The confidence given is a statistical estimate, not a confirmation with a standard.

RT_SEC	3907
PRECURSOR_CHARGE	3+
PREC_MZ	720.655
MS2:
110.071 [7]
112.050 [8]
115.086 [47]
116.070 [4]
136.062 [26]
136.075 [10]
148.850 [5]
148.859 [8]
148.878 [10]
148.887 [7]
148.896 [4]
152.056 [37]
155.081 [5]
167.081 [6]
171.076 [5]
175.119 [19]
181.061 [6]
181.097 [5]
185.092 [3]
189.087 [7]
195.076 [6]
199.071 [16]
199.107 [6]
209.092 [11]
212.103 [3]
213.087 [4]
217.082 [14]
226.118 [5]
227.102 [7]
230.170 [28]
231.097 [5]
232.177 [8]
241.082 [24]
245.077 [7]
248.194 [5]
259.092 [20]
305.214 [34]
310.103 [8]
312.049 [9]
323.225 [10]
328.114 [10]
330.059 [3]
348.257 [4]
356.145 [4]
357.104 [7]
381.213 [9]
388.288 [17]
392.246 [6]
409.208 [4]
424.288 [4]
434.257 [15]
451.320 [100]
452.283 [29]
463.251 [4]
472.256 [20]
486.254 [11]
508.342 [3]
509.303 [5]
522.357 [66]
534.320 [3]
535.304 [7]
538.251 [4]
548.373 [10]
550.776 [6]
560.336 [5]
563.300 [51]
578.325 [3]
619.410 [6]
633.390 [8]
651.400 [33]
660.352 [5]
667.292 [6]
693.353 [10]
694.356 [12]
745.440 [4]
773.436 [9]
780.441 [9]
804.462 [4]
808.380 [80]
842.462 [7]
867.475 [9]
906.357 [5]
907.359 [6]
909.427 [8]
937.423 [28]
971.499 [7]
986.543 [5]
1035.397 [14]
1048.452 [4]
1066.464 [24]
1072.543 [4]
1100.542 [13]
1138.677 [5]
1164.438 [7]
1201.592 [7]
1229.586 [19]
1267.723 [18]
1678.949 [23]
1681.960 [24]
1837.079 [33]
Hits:
1. (tmtpro)-FGS(ph)DDEEESEEAK(tmtpro) - 0.99
Chemical formula: C75[13C]14H137N16[15N]4O39P
Calculated monoisotopic mass: 2158.9441 Da
Cleavages seen: 10 of 12
Peptide ends: one end was not made by the enzyme
Order not fixed by the main ion series: S3-D5
Ion assignments:
y1: 451.320
y2: 522.357
y3: 651.400
y4: 780.441
y5: 867.475
b1: 452.283
b2: 509.303
b5: 906.357
b6: 1035.397
b7: 1164.438
y3-H2O: 633.390
b3-H3PO4: 578.325
b4-H3PO4: 693.353
b5-H3PO4: 808.380
b6-H3PO4: 937.423
b7-H3PO4: 1066.464
a1: 424.288
intact tag: 305.214
b5+i: 907.359

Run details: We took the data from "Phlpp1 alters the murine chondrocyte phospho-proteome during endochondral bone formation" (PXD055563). Biological source: Mus musculus. Recorded for this sample: material: chondrocytes; extract: phosphopeptide enriched (Fe-NTA); fraction: 06. For digestion, trypsin was used. MS instrument: Orbitrap Fusion Lumos.